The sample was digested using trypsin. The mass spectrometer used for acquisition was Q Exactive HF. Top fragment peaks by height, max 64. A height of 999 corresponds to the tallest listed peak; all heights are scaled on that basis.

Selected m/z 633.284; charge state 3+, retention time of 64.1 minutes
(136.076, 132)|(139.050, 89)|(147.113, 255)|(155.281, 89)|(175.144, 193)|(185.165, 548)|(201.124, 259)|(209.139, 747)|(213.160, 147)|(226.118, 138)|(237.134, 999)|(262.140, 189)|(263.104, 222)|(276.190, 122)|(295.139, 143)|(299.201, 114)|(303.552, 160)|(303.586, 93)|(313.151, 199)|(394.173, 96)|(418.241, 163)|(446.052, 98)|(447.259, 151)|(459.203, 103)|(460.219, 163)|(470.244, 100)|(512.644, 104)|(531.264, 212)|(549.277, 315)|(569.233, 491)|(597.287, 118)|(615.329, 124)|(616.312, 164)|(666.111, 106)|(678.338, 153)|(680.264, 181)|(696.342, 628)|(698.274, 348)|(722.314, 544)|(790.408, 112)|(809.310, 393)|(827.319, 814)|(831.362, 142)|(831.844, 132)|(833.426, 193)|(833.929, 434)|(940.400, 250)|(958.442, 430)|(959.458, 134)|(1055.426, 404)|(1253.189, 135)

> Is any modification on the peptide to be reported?
Reportable modification: yes; trioxidation on C13.

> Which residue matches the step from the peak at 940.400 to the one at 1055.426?
The separation is 115.026, consistent with aspartate (D) at residue mass 115.027.

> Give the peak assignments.
147.113 is y1; 209.139 is a2; 226.118 is internal-PGA; 237.134 is b2; 262.140 is y2; 263.104 is internal-FD; 313.151 is internal-PGAS; 418.241 is y3; 460.219 is internal-PGASF; 531.264 is b6-H2O; 549.277 is b6; 569.233 is y4; 678.338 is b7-H2O; 680.264 is y5-H2O; 696.342 is b7; 698.274 is y5; 809.310 is y6-H2O; 827.319 is y6; 831.362 is y14++; 940.400 is y7; 958.442 is b9; 1055.426 is y8

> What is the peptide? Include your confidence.
HVPGASFFDIEEC(+47.98)RDK (prob. 0.90)